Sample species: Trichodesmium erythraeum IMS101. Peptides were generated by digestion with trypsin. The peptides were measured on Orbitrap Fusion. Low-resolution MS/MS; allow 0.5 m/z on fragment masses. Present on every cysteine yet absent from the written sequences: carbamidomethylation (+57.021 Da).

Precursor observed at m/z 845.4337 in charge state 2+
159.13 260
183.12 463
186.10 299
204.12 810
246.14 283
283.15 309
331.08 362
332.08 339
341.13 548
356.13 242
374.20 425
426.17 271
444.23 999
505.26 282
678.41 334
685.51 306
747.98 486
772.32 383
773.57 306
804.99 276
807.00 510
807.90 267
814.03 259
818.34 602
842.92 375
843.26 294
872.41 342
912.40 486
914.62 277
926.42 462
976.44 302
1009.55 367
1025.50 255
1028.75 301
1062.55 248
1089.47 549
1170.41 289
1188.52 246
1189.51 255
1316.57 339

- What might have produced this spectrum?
  - EYGALFHVDGVQAVGK, 99%

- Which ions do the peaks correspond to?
  y2-H2O 186.10; y2 204.12; y4-H2O 356.13; y4 374.20; y10^2 505.26; b15^2 772.32; y8 773.57; b7 818.34; y9 872.41; y10 1009.55; b10 1089.47; b11-H2O 1170.41; b11 1188.52; b12 1316.57

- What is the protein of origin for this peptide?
  Cysteine desulfurase (Tery_4134, Q10X82), residues 168 to 183 (other genes whose proteins hold it: 1).

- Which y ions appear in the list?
  y2, y4, y8, y9 and y10.

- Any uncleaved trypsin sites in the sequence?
  Missed sites: 0.